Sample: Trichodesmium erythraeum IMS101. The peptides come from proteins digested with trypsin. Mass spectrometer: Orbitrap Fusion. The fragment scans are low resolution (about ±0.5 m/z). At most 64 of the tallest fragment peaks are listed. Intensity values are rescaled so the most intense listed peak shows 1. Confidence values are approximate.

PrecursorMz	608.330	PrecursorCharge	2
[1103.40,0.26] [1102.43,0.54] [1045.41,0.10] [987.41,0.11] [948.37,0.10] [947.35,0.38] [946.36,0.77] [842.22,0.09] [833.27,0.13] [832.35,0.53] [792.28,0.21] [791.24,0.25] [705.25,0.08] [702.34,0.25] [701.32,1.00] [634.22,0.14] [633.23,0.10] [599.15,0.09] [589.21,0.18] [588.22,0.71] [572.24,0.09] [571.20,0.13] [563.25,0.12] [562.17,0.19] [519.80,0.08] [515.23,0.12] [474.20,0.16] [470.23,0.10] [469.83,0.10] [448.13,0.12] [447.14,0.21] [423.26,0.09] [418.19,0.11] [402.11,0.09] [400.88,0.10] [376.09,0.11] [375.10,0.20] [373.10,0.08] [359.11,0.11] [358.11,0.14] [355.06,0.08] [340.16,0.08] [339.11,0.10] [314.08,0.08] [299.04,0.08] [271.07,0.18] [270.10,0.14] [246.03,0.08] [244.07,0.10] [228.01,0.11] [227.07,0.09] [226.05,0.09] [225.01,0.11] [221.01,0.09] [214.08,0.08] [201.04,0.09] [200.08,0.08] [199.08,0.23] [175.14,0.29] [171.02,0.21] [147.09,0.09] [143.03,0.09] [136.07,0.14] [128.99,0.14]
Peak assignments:
175.14 → y1 +R
375.10 → y3 +AE
474.20 → y4 +V
588.22 → y5 +N
701.32 → y6 +I
832.35 → y7 +M
946.36 → y8 +N
1045.41 → y9 +V
1102.43 → y10 +G
171.02 → b2 +IG
270.10 → b3 +V
515.23 → b5 +NM
358.11 → y3-NH3
571.20 → y5-NH3
143.03 → a2
599.15 → precursor-H2O++
589.21 → y5 isotope
702.34 → y6 isotope
833.27 → y7 isotope
947.35 → y8 isotope
1103.40 → y10 isotope
Interpretation: IGVNMINVAER
Assignment confidence: 0.99
Mods: none
Chemical formula: C51H90N16O16S
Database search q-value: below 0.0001
Protein's organism: Trichodesmium erythraeum
Observed mass: 1214.645 Da
Order not shown by the fragments: A9-E10